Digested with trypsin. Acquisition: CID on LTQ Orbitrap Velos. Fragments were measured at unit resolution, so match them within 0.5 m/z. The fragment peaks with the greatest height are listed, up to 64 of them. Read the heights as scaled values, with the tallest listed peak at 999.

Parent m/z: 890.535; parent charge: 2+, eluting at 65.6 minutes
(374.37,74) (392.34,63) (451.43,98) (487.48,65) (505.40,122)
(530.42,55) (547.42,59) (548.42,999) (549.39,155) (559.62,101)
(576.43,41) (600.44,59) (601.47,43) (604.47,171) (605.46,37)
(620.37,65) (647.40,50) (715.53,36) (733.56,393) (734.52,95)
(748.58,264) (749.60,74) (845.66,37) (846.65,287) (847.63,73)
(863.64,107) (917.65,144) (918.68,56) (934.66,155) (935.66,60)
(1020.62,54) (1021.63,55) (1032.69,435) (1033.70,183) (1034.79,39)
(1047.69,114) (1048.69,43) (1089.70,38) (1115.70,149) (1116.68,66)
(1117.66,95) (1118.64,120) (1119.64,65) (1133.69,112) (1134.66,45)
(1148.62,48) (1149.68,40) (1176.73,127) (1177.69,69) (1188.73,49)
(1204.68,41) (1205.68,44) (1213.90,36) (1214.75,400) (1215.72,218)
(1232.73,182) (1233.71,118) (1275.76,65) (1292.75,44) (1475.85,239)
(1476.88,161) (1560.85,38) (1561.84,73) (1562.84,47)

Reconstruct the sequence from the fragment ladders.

Precursor m/z = 890.535, charge = 2+, neutral mass = 1779.055 Da.

y series, C-terminal residue first, counted from water plus a proton (19.018):
y1 451.43: +432.41 = K(+304.21)
y2 548.42: +96.99 = P
y3 647.40: +98.98 = V
y4 748.58: +101.18 = T
y5 863.64: +115.06 = D
y6 934.66: +71.02 = A
y7 1047.69: +113.03 = L/I
y8 1176.73: +129.04 = E
y9 1275.76: +99.03 = V
What is left from the last y ion to MH+: 504.30 = a gap that may be A + E, or L/I + S, or T + V, after taking off the terminal +304.21 (this step gives no order)

b ions: N-terminus first, starting mass one proton (1.007):
b1 392.34: +391.33 = S with the terminal +304.21
b2 505.40: +113.06 = L/I
b3 604.47: +99.07 = V
b4 733.56: +129.09 = E
b5 846.65: +113.09 = L/I
b6 917.65: +71.00 = A
b7 1032.69: +115.04 = D
b8 1133.69: +101.00 = T
b9 1232.73: +99.04 = V
Gap from the last b ion to MH+ - H2O: 529.32 = a gap that may be K(+304.21) + P (this step gives no order)

matched_peptide = (+304.21)-SLVEIADTVPK(+304.21); calculated_mass = 1779.060 Da. These steps cannot tell L from I.

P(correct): 0.99
What each peak is: 392.34 b1, 451.43 y1, 487.48 b2-H2O, 505.40 b2, 530.42 y2-H2O, 548.42 y2, 549.39 y2 iso1, 576.43 a3, 604.47 b3, 605.46 b3 iso1, 647.40 y3, 715.53 b4-H2O, 733.56 b4, 734.52 b4 iso1, 748.58 y4, 749.60 y4 iso1, 845.66 y5-H2O, 846.65 b5, 847.63 b5 iso1, 863.64 y5, 917.65 b6, 918.68 b6 iso1, 934.66 y6, 935.66 y6 iso1, 1032.69 b7, 1033.70 b7 iso1, 1047.69 y7, 1048.69 y7 iso1, 1115.70 b8-H2O, 1116.68 b8-H2O iso1, 1133.69 b8, 1134.66 b8 iso1, 1176.73 y8, 1177.69 y8 iso1, 1214.75 b9-H2O, 1215.72 b9-H2O iso1, 1232.73 b9, 1233.71 b9 iso1, 1275.76 y9